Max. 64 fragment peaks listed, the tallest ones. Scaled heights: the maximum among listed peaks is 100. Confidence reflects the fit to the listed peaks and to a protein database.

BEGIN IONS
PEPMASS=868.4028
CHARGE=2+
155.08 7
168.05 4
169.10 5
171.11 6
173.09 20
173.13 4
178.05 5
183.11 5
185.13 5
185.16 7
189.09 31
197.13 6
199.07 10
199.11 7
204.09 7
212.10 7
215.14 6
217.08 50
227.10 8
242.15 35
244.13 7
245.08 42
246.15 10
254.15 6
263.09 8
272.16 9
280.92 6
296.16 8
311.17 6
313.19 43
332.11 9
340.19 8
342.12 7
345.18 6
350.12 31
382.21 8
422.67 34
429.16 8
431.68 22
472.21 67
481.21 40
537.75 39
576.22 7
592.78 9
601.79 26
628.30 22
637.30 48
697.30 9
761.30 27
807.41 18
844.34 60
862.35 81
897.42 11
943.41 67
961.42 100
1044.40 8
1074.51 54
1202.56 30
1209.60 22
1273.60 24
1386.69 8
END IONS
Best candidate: M[+15.9949]GHSFGGATVLQALSED
Chance of being right: 99%
PTMs: oxidation on M1
Molecular formula: C73H114N20O27S
Calculated mass: 1734.7883 Da
Precursor mass error: +1.6 ppm
Explained intensity: 87%
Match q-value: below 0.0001
Organism: Mus musculus
Observed mass: 1734.791 Da
Order not shown by the fragments: M1-H3, G6-A8, E16-D17
Assigned peaks: [(155.08, "AT-H2O internal"), (173.09, "AT internal"), (185.13, "AL internal"), (189.09, "SE-CO internal"), (199.07, "SE-H2O internal"), (217.08, "SE internal"), (242.15, "LQ internal"), (245.08, "y2-H2O"), (254.15, "ATV-H2O internal"), (263.09, "y2"), (272.16, "ATV internal"), (313.19, "LQA internal"), (332.11, "y3-H2O"), (342.12, "b3"), (350.12, "y3"), (422.67, "b9-H2O²⁺"), (429.16, "b4"), (431.68, "b9²⁺"), (472.21, "b10-H2O²⁺"), (481.21, "b10²⁺"), (537.75, "b11²⁺"), (576.22, "b5"), (592.78, "b12-H2O²⁺"), (601.79, "b12²⁺"), (628.30, "b13-H2O²⁺"), (637.30, "b13²⁺"), (697.30, "b8-CH4SO"), (761.30, "b8"), (844.34, "b9-H2O"), (862.35, "b9"), (897.42, "b10-CH4SO"), (943.41, "b10-H2O"), (961.42, "b10"), (1074.51, "b11"), (1202.56, "b12"), (1209.60, "b13-CH4SO"), (1273.60, "b13"), (1386.69, "b14")]

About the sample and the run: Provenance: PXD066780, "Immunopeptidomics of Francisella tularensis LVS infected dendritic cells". Was there a digestion step? No, the peptides were measured without protease treatment. Instrument used: Q Exactive.